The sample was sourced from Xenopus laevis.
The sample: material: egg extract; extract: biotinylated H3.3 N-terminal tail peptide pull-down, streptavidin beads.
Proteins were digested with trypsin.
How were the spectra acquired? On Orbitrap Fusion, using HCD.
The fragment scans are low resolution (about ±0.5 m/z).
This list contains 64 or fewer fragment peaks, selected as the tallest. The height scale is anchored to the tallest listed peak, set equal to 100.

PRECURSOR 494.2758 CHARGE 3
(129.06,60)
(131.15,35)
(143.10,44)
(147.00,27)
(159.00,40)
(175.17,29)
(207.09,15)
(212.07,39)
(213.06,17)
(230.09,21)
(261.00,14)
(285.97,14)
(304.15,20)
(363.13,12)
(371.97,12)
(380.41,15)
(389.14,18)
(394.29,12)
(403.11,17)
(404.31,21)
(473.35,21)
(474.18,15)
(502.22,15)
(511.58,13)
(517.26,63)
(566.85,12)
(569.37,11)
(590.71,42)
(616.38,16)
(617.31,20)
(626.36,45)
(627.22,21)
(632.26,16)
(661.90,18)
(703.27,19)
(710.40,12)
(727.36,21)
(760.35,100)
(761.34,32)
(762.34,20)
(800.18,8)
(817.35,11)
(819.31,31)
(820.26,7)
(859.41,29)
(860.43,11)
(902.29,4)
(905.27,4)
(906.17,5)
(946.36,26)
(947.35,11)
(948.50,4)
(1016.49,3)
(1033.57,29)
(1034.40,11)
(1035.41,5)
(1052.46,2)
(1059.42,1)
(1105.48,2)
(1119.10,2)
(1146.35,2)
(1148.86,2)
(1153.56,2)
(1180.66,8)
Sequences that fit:
#1 ASAAFSSVGSVITRK (confident)
Modified residues: none | Molecular formula: C64H109N19O21 | Theoretical neutral mass: 1479.8045 Da | Matched intensity: 56% | Cleavages seen: 10 of 14 | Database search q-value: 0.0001
Assignments: y1-H2O (129.06), y1 (147.00), b2 (159.00), b3-H2O (212.07), b3 (230.09), y11^3 (394.29), y3 (404.31), y4 (517.26), y11^2 (590.71), y5 (616.38), y12-H2O^2 (617.31), y12^2 (626.36), y13^2 (661.90), y6 or b8-H2O (703.27), y7 (760.35), y7 iso1 (761.34), y8 (859.41), y8 iso1 (860.43), b11-H2O or y9 (946.36), y10-NH3 (1016.49), y10 (1033.57), y10 iso1 (1034.40), b12-H2O (1059.42), y11 (1180.66)